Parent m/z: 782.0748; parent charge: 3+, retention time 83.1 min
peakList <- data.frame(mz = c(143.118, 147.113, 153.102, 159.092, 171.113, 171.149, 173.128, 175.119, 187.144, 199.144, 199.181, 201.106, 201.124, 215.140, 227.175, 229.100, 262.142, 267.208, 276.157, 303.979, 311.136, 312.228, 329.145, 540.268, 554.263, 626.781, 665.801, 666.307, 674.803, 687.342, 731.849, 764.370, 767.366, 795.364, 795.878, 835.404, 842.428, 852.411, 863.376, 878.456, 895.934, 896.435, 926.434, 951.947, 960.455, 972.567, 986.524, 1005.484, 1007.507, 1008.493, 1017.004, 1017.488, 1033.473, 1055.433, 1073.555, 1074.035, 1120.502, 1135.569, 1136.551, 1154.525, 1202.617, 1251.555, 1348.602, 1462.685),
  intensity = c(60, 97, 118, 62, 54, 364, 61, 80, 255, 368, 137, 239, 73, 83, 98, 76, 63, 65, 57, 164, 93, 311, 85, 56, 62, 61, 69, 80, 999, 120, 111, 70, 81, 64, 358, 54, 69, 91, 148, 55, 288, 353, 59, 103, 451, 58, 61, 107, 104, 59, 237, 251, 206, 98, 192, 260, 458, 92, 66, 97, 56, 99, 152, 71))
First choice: VVLIESLGAMETDSRPELQEK
Assignment confidence: secure
PTMs: none | Precursor mass error: +1.4 ppm | Intensity explained: 39% | Protein: Proteasome adapter and scaffold protein ECM29 (ECPAS, A0A3Q1MHX1) | Position in protein: 1828-1848 | Organism: Bos taurus | Order taken from the database: M10-E11, T12-D13, S14-Q19
Peaks accounted for: {"y1": 147.113, "a2": 171.149, "b2": 199.144, "y2": 276.157, "b3": 312.228, "y12^2": 731.849, "y13^2": 767.366, "y14^2": 795.878, "y15^2": 852.411, "y16^2": 895.934, "y16^2 M+1": 896.435, "y17-NH3^2": 951.947, "y17^2": 960.455, "y8": 986.524, "y18-NH3^2": 1008.493, "y18^2": 1017.004, "y19^2": 1073.555, "y10": 1202.617, "y12": 1462.685}

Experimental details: The origin of the sample is Bos taurus. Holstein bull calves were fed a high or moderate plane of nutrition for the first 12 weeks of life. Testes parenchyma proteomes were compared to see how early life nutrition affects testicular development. Sample details: material: testes parenchyma. Digestion protease: trypsin. The measurements used Q Exactive as the mass spectrometer and HCD for fragmentation.